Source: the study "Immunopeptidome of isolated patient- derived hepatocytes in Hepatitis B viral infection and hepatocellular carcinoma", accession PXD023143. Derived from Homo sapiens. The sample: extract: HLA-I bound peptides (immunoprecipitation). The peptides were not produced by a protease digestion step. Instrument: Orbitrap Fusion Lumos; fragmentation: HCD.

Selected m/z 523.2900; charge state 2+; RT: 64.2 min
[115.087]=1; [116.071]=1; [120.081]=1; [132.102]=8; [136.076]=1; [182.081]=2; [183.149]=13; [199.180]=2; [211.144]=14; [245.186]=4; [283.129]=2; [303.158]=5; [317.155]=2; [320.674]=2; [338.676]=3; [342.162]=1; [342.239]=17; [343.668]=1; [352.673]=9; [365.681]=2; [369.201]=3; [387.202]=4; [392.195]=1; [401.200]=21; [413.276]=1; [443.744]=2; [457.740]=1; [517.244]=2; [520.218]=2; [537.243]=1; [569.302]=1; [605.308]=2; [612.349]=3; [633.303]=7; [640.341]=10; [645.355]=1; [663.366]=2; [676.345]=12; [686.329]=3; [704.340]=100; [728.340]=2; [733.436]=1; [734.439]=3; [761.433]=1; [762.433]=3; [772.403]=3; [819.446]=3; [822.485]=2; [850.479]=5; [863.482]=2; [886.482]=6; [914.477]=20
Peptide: M(+15.99)SRELAPLL
Chance of being right: 99%
Mods: oxidation on M1
Formula: C45H80N12O14S
Monoisotopic mass: 1044.5638 Da
Bonds covered: 5 of 8
Protein match: Deoxyribonuclease gamma (DNASE1L3, Q13609)
Species: Homo sapiens
Matched peaks: 132.102 -> y1, 183.149 -> internal PL-CO, 211.144 -> internal PL, 245.186 -> y2, 317.155 -> b5^2, 342.239 -> y3, 343.668 -> b6-H2O^2, 352.673 -> b6^2, 392.195 -> b7-H2O^2, 401.200 -> b7^2, 413.276 -> y4, 457.740 -> b8^2, 520.218 -> b4, 569.302 -> b5-CH4SO, 605.308 -> a5, 633.303 -> b5, 640.341 -> b6-CH4SO, 676.345 -> a6, 686.329 -> b6-H2O, 704.340 -> b6, 850.479 -> b8-CH4SO, 886.482 -> a8, 914.477 -> b8